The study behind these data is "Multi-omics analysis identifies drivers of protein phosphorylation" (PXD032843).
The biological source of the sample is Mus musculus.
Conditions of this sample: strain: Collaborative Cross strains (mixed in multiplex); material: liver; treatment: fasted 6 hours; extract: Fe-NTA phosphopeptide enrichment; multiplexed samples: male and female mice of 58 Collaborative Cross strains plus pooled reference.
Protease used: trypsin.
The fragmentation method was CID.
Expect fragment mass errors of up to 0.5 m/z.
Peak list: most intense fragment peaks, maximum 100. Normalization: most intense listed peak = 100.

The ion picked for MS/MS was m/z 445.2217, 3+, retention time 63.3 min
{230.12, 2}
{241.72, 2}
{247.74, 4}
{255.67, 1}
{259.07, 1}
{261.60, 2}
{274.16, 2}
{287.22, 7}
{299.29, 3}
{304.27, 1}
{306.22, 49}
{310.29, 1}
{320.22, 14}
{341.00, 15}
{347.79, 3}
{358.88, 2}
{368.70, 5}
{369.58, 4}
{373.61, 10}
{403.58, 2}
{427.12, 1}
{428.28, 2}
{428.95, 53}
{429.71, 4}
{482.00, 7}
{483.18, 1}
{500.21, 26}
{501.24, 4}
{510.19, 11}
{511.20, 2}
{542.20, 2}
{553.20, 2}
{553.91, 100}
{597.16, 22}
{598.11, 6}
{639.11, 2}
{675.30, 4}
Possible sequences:
- [+229.1629]-GWS[+79.9663]PPPEVR, firm
Modified residues: a TMT 6/10/11-plex tag on the N-terminus and phosphorylation on S3
Calculated mass: 1332.6430 Da
Backbone bonds with an ion: 5 of 8
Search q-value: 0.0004
Order taken from the database: W2-S3, P6-E7, V8-R9
Peak assignments:
274.16,y2
500.21,y4
597.16,y5
299.29,y5^2
347.79,y6^2
287.22,b1
320.22,b4-H3PO4^2
368.70,b5-H3PO4^2
501.24,y4 13C
598.11,y5 13C